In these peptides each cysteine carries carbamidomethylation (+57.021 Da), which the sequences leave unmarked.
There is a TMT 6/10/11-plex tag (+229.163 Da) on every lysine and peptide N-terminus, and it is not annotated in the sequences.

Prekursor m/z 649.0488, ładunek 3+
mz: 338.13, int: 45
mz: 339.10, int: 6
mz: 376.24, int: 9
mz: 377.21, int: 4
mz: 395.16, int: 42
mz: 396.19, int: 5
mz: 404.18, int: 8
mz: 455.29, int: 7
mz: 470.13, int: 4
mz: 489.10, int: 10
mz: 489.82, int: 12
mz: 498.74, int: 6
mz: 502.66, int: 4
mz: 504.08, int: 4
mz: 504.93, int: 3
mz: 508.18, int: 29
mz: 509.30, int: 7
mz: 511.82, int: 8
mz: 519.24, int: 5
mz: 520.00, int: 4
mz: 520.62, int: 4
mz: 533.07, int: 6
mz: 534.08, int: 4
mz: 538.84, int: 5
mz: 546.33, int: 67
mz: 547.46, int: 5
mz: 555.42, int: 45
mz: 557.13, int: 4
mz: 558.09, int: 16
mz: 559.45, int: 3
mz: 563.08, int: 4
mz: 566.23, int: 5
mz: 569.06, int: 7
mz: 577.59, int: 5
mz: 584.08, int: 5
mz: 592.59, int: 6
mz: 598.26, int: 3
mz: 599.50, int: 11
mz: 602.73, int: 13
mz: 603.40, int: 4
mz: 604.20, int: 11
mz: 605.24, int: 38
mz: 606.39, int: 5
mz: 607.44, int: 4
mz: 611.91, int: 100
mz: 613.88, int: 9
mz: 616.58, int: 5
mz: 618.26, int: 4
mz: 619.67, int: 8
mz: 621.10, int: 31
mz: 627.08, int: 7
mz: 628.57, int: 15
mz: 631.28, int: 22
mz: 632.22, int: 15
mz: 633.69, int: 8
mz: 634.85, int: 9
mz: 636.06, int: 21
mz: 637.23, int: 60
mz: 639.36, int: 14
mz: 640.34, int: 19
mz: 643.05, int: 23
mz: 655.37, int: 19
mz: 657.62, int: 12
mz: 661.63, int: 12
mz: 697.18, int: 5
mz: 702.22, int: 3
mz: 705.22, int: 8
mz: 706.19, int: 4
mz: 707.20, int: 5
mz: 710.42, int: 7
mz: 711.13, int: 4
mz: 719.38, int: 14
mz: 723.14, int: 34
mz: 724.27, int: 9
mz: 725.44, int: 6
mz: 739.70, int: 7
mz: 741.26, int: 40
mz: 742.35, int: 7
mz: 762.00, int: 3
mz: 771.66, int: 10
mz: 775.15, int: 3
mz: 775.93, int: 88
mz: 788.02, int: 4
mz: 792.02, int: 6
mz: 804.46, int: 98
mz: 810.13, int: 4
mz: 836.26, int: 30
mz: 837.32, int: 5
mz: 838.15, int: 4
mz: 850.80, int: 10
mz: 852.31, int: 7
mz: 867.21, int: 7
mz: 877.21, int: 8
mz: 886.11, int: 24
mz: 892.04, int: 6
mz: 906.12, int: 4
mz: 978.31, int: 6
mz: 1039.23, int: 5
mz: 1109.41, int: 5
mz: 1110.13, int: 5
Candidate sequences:
1. DLVALPASLISQIGYR, probability 99%
PTMs: only the fixed ones | Elemental formula: C86[13C]4H150N21[15N]O25 | Share of listed intensity explained: 56% | Bonds covered: 9 of 15 | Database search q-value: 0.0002 | Protein: Nucleus accumbens-associated protein 2 (Nacc2, Q9DCM7) | Protein's organism: Mus musculus | Precursor neutral mass: 1944.125 Da
Annotated peaks:
m/z 338.13: y(2)
m/z 395.16: y(3)
m/z 396.19: y(3) M+1
m/z 489.82: b(8)-H2O^2
m/z 508.18: y(4)
m/z 509.30: y(4) M+1
m/z 546.33: b(9)-H2O^2
m/z 555.42: b(9)^2
m/z 557.13: b(3)
m/z 602.73: y(11)^2 or b(10)-H2O^2
m/z 611.91: b(10)^2
m/z 636.06: y(5)
m/z 643.05: prec-H2O^3
m/z 655.37: b(11)^2
m/z 705.22: y(6)-H2O
m/z 719.38: b(12)^2
m/z 723.14: y(6)
m/z 724.27: y(6) M+1
m/z 741.26: b(5)
m/z 742.35: b(5) M+1
m/z 775.93: b(13)^2
m/z 804.46: b(14)^2
m/z 836.26: y(7)
m/z 837.32: y(7) M+1
m/z 886.11: b(15)^2
m/z 1109.41: b(9)

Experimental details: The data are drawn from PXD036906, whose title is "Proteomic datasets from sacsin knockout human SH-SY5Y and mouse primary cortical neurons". Source species: Mus musculus. Proteins were digested with trypsin. Spectra were acquired by CID fragmentation. The fragment scans are low resolution (about ±0.5 m/z).